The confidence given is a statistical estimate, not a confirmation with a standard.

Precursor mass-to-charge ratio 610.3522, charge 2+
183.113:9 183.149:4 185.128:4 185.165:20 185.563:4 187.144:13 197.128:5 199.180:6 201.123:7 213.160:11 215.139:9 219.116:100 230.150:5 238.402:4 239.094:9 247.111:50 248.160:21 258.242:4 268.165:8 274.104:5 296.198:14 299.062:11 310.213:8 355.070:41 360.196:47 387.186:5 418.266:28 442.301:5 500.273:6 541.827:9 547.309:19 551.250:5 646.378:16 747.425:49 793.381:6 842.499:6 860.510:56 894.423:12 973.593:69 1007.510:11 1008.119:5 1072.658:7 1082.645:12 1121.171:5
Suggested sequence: M(ox)VLLTVEGITK (firm, 99%)
Modifications: oxidation on M1
Chemical formula: C54H98N12O17S
Calculated monoisotopic mass: 1218.6894 Da
Precursor mass error: +0.4 ppm
Matched intensity: 75%
Bond coverage: 8 of 10
Species: Chlorobaculum tepidum
Observed mass: 1218.690 Da
Ion assignments: [(219.116, "a2"), (973.593, "y9"), (860.510, "y8"), (247.111, "b2"), (747.425, "y7"), (360.196, "b3"), (418.266, "y4"), (248.160, "y2"), (185.165, "int VL-CO"), (547.309, "y5"), (646.378, "y6"), (296.198, "b3-CH4SO"), (187.144, "int LT-CO"), (213.160, "int VL"), (183.113, "b2-CH4SO"), (215.139, "int LT"), (1072.658, "y10"), (201.123, "int TV"), (842.499, "y8-H2O"), (387.186, "int TVEG"), (230.150, "y2-H2O"), (197.128, "int LT-H2O")]

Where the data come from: Taxon: Chlorobaculum tepidum TLS. Cleaved with trypsin. For these spectra the fragmentation method was HCD.